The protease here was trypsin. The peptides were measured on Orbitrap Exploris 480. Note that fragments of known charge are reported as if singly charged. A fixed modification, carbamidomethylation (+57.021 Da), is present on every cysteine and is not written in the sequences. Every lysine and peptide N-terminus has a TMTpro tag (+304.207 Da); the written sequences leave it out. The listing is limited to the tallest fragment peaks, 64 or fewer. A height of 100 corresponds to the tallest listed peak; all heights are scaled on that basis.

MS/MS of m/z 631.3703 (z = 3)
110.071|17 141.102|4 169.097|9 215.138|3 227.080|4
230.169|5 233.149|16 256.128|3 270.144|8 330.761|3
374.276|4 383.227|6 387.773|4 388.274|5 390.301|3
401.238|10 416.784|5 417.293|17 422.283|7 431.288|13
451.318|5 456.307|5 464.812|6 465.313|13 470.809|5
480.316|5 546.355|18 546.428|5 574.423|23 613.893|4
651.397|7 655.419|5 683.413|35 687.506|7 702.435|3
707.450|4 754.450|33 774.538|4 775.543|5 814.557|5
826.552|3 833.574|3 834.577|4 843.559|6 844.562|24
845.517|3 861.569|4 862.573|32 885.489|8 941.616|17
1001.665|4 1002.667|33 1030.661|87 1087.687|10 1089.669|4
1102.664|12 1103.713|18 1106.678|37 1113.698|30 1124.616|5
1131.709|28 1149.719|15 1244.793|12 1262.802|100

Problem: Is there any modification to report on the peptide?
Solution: Nope.

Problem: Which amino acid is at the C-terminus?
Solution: Lysine, K.

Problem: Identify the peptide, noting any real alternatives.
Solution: GLAHAMLGSVAEK, probability 0.99

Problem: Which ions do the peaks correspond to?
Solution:
| m/z | ion |
|---|---|
| 683.413 | b4 |
| 754.450 | b5 |
| 546.355 | b3 |
| 110.071 | H immonium |
| 885.489 | b6 |
| 651.397 | y3 |
| 451.318 | y1 |
| 1124.616 | b9-H2O |
| 655.419 | a4 |